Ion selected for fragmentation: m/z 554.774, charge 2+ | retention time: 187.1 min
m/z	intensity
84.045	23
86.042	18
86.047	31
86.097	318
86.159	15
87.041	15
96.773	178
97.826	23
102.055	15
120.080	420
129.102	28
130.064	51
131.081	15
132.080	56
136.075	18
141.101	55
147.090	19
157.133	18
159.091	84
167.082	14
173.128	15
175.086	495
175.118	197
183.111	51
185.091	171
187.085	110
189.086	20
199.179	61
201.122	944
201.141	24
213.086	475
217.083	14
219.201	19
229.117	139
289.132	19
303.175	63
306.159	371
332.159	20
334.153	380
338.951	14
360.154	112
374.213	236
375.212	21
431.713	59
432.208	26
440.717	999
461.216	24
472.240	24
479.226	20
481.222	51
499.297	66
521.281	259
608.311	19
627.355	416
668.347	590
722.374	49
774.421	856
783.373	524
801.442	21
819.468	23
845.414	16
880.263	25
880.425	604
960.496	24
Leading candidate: DLPDFFAQR [99%]
Calculated monoisotopic mass: 1107.5349 Da | Share of listed intensity explained: 61% | Bond coverage: 7 of 8 | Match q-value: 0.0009
Identified fragments:
y7 2+: 440.717
a2: 201.122
y7: 880.425
y5: 668.347
y6: 783.373
int(PD): 213.086
Imm-F: 120.080
Imm-L/I: 86.097
y4: 521.281
y3: 374.213
y1: 175.118
int(PD-CO): 185.091
b2: 229.117
int(PDF): 360.154
y2: 303.175
y7-H2O 2+: 431.713
y7-NH3 2+: 432.208
Imm-Q-NH3: 84.045
Likely also present: FWFAGPNLR [z=2] - b2 334.153, b3 481.222, y4 499.297, y6 627.355, y7 774.421, y8 960.496

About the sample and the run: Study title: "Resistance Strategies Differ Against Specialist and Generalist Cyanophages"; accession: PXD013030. Conditions of this sample: organism: Synechococcus; treatment: cyanophage infection. Digest: trypsin. Acquisition: HCD on Q Exactive.